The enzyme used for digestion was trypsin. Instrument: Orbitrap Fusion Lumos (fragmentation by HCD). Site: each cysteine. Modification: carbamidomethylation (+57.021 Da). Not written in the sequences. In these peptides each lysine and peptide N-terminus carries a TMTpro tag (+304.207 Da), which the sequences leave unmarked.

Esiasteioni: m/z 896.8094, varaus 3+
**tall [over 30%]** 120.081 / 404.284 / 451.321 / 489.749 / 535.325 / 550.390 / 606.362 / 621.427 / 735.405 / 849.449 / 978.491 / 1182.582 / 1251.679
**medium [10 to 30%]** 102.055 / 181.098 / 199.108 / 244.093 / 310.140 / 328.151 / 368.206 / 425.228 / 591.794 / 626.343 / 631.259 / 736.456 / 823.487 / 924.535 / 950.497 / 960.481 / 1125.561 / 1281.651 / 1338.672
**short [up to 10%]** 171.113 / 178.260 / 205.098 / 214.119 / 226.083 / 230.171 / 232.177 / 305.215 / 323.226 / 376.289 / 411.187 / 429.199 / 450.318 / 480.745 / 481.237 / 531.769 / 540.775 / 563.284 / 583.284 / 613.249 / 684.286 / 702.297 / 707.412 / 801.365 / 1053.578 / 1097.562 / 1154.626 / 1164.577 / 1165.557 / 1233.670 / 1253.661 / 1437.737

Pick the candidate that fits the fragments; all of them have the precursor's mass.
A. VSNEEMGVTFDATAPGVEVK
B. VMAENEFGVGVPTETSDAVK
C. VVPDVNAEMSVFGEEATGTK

B: VMAENEFGVGVPTETSDAVK. The counts of b and y ions that match are 3 for A, 21 for B and 2 for C.

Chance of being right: 99%
Annotation:
* 102.055 = imm E
* 120.081 = imm F
* 171.113 = internal AV
* 181.098 = internal PT-H2O
* 199.108 = internal PT
* 205.098 = internal FG
* 214.119 = internal GVG
* 226.083 = internal EN-H2O
* 244.093 = internal EN
* 305.215 = intact tag
* 310.140 = internal PTE-H2O
* 328.151 = internal PTE
* 376.289 = a1
* 404.284 = b1
* 429.199 = internal PTET
* 451.321 = y1
* 535.325 = b2
* 550.390 = y2
* 606.362 = b3
* 621.427 = y3
* 626.343 = y9 2+
* 631.259 = internal PTETSD
* 707.412 = a4
* 735.405 = b4
* 736.456 = y4
* 823.487 = y5
* 849.449 = b5
* 924.535 = y6
* 950.497 = a6
* 960.481 = b6-H2O
* 978.491 = b6
* 1053.578 = y7
* 1097.562 = a7
* 1125.561 = b7
* 1154.626 = y8
* 1164.577 = b8-H2O
* 1165.557 = b8-NH3
* 1182.582 = b8
* 1233.670 = y9-H2O
* 1251.679 = y9
* 1253.661 = a9
* 1281.651 = b9
* 1338.672 = b10
* 1437.737 = b11